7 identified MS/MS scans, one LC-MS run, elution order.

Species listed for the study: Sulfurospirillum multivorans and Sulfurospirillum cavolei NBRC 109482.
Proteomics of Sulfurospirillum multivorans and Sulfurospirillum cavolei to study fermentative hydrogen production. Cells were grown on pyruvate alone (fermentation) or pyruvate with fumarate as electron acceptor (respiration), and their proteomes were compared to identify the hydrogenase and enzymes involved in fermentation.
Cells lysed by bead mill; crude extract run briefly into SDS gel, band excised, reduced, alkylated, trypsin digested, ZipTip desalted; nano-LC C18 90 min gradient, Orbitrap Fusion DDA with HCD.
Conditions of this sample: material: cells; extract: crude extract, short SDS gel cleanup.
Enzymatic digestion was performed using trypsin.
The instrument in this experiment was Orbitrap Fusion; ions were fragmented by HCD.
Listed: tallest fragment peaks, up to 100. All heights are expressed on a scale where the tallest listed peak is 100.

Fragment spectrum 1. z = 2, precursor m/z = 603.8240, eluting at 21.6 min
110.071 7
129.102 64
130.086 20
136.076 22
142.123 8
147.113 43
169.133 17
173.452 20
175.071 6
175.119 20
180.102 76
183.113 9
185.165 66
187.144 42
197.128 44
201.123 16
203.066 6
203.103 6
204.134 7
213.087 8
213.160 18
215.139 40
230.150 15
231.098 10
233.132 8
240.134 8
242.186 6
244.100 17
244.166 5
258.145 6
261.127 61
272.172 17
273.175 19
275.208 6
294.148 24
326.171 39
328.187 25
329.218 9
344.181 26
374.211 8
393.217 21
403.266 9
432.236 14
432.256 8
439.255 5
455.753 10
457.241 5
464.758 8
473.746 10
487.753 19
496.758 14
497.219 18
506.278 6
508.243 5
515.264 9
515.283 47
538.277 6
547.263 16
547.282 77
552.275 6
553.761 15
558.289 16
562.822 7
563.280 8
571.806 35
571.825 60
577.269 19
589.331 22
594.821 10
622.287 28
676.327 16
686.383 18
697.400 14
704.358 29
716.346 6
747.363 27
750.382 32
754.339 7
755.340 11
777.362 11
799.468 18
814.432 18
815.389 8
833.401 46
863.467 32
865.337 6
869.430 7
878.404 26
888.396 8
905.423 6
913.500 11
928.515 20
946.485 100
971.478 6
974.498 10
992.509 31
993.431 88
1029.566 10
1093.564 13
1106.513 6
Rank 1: ITELKNDVM[Oxidation]K (0.99)
Annotation:
147.113: y1
294.148: y2
393.217: y3
508.243: y4
622.287: y5
750.382: y6
863.467: y7
432.236: y7++
992.509: y8
496.758: y8++
1093.564: y9
547.282: y9++
215.139: b2
344.181: b3
814.432: b7
913.500: b8
129.102: y1-H2O
130.086: y1-NH3
230.150: y2-CH4SO
329.218: y3-CH4SO
558.289: y5-CH4SO
686.383: y6-CH4SO
799.468: y7-CH4SO
928.515: y8-CH4SO
974.498: y8-H2O
464.758: y8-CH4SO++
487.753: y8-H2O++
515.283: y9-CH4SO++
538.277: y9-H2O++
197.128: b2-H2O
326.171: b3-H2O
439.255: b4-H2O
187.144: a2
571.825: precursor-CH4SO++
594.821: precursor-H2O++
457.241: internal KNDV

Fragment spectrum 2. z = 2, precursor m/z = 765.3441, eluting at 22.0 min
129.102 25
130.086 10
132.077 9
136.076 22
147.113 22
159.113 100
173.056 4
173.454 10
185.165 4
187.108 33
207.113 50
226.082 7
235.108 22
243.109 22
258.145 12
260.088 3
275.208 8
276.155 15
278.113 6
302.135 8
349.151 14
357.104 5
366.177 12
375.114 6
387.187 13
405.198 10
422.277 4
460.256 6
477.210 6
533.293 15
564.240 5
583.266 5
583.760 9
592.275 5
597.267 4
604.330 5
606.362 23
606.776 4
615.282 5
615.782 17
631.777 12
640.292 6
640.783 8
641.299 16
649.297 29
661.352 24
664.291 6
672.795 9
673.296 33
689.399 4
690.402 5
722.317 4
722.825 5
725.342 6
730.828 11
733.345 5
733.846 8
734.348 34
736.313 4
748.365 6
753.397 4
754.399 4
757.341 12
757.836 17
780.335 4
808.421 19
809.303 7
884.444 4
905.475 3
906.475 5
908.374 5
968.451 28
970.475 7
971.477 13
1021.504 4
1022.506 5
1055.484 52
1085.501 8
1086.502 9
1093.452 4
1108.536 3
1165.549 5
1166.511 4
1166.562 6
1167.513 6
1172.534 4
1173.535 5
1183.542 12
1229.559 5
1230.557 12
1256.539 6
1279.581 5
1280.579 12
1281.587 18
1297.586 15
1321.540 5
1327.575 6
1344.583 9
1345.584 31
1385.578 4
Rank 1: SVDGSDSEM[Oxidation]PSFKK (0.99)
Annotation:
147.113: y1
275.208: y2
422.277: y3
606.362: y5
753.397: y6
187.108: b2
302.135: b3
129.102: y1-H2O
130.086: y1-NH3
689.399: y6-CH4SO
905.475: y8-CH4SO
1279.581: y12-CH4SO
159.113: a2
733.345: precursor-CH4SO++
733.846: precursor-CH4SO++ M+1

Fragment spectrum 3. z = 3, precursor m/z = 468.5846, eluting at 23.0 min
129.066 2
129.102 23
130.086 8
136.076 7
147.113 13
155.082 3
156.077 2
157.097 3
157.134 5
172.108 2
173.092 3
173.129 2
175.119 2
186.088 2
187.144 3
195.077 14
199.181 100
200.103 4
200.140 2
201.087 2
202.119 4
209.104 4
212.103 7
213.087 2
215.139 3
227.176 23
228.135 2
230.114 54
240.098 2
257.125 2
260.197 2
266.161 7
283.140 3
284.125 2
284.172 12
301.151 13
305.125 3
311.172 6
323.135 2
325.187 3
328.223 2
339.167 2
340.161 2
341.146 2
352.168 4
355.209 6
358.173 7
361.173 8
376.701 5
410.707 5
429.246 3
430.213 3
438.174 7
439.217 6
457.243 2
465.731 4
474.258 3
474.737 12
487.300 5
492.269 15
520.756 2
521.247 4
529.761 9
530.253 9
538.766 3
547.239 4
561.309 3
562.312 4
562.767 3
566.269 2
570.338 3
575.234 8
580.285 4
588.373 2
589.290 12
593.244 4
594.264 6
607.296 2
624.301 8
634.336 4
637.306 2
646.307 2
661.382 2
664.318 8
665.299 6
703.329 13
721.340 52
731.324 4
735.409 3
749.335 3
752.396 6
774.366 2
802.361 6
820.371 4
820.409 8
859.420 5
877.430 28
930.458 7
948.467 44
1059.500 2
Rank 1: LITQAGVGGDHAHK (0.99)
Annotation:
147.113: y1
284.172: y2
355.209: y3
492.269: y4
607.296: y5
664.318: y6
721.340: y7
361.173: y7++
820.409: y8
410.707: y8++
877.430: y9
439.217: y9++
948.467: y10
474.737: y10++
538.766: y11++
589.290: y12++
227.176: b2
328.223: b3
129.102: y1-H2O
130.086: y1-NH3
266.161: y2-H2O
474.258: y4-H2O
646.307: y6-H2O
703.329: y7-H2O
352.168: y7-H2O++
859.420: y9-H2O
430.213: y9-H2O++
930.458: y10-H2O
465.731: y10-H2O++
1059.500: y11-NH3
529.761: y11-H2O++
530.253: y11-NH3++
580.285: y12-H2O++
199.181: a2
129.066: internal AG
157.097: internal GV
172.108: internal QA-CO
187.144: internal IT-CO
200.103: internal QA
202.119: internal TQ-CO
209.104: internal HA
212.103: internal TQ-H2O
215.139: internal IT
228.135: internal AGV
230.114: internal TQ
257.125: internal QAG
283.140: internal TQA-H2O
301.151: internal TQA
358.173: internal TQAG

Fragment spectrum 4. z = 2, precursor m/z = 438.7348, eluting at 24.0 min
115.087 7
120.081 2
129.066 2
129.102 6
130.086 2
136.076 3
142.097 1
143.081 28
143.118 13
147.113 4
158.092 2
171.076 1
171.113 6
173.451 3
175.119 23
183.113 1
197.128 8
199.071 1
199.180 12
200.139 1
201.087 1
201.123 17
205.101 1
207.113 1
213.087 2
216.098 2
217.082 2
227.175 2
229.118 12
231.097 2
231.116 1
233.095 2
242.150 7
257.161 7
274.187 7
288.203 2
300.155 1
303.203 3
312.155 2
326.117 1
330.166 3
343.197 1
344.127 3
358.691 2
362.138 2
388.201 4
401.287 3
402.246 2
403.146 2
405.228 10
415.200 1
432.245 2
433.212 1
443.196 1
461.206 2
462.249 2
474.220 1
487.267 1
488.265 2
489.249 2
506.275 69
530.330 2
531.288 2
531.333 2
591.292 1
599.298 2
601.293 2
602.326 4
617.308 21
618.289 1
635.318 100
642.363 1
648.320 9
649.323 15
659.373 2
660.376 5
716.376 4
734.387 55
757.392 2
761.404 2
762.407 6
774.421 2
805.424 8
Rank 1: AAVETMVR (0.99)
Annotation:
175.119: y1
274.187: y2
405.228: y3
506.275: y4
635.318: y5
734.387: y6
805.424: y7
143.081: b2
242.150: b3
158.092: y1-NH3
257.161: y2-NH3
388.201: y3-NH3
488.265: y4-H2O
489.249: y4-NH3
617.308: y5-H2O
618.289: y5-NH3
716.376: y6-H2O
358.691: y6-H2O++
115.087: a2
143.118: internal AV-CO
171.113: internal AV
201.123: internal VE-CO
205.101: internal TM-CO
213.087: internal ET-H2O
229.118: internal VE
231.097: internal ET
231.116: internal MV
233.095: internal TM
300.155: internal AVE
312.155: internal VET-H2O
330.166: internal VET
344.127: internal ETM-H2O
362.138: internal ETM
461.206: internal VETM
Likely co-fragmented peptide: LLSEEGVK, 2+, precursor 437.75. Ions: y1 147.113, b2 227.175, y3 303.203, y4 432.245, y6 648.320, y7 761.404

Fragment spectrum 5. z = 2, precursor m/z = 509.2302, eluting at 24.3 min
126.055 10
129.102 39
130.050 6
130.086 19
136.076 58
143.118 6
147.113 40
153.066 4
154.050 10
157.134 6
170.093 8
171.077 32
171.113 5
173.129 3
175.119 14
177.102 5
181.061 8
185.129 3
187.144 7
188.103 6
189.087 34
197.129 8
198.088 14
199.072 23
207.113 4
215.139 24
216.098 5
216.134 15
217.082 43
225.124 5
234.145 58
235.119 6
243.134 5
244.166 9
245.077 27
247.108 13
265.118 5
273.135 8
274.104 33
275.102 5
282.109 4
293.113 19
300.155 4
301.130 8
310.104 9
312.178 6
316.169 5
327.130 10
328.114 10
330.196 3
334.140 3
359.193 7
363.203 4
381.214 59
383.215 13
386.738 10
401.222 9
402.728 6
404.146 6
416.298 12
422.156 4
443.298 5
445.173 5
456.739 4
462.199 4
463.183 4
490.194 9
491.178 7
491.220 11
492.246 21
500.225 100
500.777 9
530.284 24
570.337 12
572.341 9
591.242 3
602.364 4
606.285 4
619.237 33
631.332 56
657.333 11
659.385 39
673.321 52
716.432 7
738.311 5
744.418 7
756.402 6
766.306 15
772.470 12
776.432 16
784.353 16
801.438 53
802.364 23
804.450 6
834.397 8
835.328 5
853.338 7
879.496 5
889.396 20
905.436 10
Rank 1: QSEYEFSK (0.99)
Annotation:
147.113: y1
234.145: y2
381.214: y3
673.321: y5
802.364: y6
889.396: y7
216.098: b2
129.102: y1-H2O
130.086: y1-NH3
216.134: y2-H2O
363.203: y3-H2O
492.246: y4-H2O
784.353: y6-H2O
198.088: b2-H2O
199.072: b2-NH3
327.130: b3-H2O
328.114: b3-NH3
490.194: b4-H2O
491.178: b4-NH3
619.237: b5-H2O
766.306: b6-H2O
853.338: b7-H2O
188.103: a2
500.225: precursor-H2O++
189.087: internal SE-CO
217.082: internal SE
265.118: internal EY-CO
275.102: internal EY-H2O
293.113: internal EY
404.146: internal EYE-H2O
422.156: internal EYE
136.076: imm Y
Likely co-fragmented peptide: DEIGADLRK, 2+, precursor 508.77. Ions: b2 245.077, y3 416.298, y5 602.364, y6 659.385, y7 772.470

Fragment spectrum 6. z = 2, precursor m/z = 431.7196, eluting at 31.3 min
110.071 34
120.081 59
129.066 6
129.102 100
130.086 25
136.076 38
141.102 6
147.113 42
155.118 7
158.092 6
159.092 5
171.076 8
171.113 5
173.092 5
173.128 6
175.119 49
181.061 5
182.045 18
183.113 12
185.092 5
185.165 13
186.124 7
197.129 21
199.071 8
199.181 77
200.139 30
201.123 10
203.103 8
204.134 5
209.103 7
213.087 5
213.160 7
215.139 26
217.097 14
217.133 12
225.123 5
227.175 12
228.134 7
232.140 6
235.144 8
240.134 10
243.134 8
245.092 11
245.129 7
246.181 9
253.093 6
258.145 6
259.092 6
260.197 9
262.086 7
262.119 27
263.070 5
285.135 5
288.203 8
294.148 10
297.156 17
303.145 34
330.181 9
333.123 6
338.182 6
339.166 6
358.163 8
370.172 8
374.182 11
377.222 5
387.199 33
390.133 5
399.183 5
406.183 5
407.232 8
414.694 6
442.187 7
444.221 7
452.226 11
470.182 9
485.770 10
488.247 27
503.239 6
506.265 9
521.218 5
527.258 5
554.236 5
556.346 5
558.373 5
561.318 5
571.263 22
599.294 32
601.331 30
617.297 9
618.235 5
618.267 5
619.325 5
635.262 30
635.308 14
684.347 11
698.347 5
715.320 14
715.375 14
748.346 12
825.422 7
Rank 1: NLEEMVK (0.90)
Annotation:
147.113: y1
246.181: y2
377.222: y3
506.265: y4
635.308: y5
228.134: b2
129.102: y1-H2O
130.086: y1-NH3
617.297: y5-H2O
339.166: b3-H2O
200.139: a2
Likely co-fragmented peptide: FNITPDR, 2+, precursor 431.73. Ions: y1 175.119, b2 262.119, y3 387.199, y4 488.247, y5 601.331, y6 715.375

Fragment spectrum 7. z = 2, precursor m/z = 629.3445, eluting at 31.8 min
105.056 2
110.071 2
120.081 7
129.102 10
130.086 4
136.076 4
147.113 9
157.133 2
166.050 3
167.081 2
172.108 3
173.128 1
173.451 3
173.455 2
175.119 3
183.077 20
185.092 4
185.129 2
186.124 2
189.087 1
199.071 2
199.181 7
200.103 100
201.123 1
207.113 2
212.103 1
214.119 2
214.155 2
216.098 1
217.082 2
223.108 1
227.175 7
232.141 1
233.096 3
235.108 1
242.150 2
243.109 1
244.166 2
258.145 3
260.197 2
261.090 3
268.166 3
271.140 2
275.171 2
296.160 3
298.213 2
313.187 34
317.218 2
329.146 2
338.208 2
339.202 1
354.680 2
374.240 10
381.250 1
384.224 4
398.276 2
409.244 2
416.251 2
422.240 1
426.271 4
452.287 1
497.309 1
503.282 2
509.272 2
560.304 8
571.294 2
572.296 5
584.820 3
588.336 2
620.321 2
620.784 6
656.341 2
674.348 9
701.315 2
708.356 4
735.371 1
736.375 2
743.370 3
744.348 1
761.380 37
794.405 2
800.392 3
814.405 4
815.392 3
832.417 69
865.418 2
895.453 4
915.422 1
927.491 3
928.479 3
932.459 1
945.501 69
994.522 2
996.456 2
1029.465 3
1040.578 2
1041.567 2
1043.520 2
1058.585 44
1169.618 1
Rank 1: AQILASNGEGGLK (0.99)
Annotation:
147.113: y1
260.197: y2
317.218: y3
374.240: y4
503.282: y5
560.304: y6
674.348: y7
761.380: y8
832.417: y9
945.501: y10
1058.585: y11
200.103: b2
313.187: b3
426.271: b4
497.309: b5
129.102: y1-H2O
130.086: y1-NH3
656.341: y7-H2O
743.370: y8-H2O
744.348: y8-NH3
814.405: y9-H2O
815.392: y9-NH3
927.491: y10-H2O
928.479: y10-NH3
1040.578: y11-H2O
1041.567: y11-NH3
1169.618: y12-NH3
584.820: y12-H2O++
183.077: b2-NH3
296.160: b3-NH3
409.244: b4-NH3
172.108: a2
398.276: a4
157.133: internal LA-CO
185.129: internal LA
199.181: internal IL-CO
214.155: internal QI-CO
227.175: internal IL
242.150: internal QI
298.213: internal ILA